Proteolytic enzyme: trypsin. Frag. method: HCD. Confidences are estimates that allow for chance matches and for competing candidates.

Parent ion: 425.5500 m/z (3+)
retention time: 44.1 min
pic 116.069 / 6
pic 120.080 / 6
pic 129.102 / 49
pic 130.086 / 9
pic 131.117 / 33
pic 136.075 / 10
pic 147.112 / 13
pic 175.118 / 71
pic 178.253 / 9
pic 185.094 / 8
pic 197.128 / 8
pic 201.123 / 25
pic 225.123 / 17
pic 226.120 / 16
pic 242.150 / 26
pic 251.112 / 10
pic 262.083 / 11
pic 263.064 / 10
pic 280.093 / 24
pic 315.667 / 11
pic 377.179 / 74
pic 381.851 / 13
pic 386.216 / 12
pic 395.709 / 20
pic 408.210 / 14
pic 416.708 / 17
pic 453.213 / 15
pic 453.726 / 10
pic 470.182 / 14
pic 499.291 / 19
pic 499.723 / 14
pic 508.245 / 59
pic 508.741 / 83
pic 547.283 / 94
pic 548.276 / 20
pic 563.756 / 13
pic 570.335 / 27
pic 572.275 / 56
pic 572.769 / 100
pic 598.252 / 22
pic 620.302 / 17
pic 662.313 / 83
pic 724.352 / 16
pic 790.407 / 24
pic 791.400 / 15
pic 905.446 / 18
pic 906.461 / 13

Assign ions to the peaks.
175.12 y_1; 201.12 int(LS); 225.12 b_2-NH3; 242.15 b_2; 377.18 y_3; 395.71 y_7++; 453.21 y_8++; 508.25 y_9-H2O++; 508.74 y_9-NH3++; 547.28 y_5; 572.28 y_10-H2O++; 572.77 y_10-NH3++; 662.31 y_6; 790.41 y_7; 905.45 y_8

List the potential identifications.
#1 LQQDKDGLSDR 99%

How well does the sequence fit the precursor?
Theory gives m/z 425.5494; the error is then +1.5 ppm.

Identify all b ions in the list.
b2.

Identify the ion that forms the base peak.
Peak at m/z 572.769, assigned y_10-NH3++: the last 10 residues (QQDKDGLSDR), charge 2+ after loss of ammonia.

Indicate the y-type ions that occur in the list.
y1, y3, y5, y6, y7 and y8.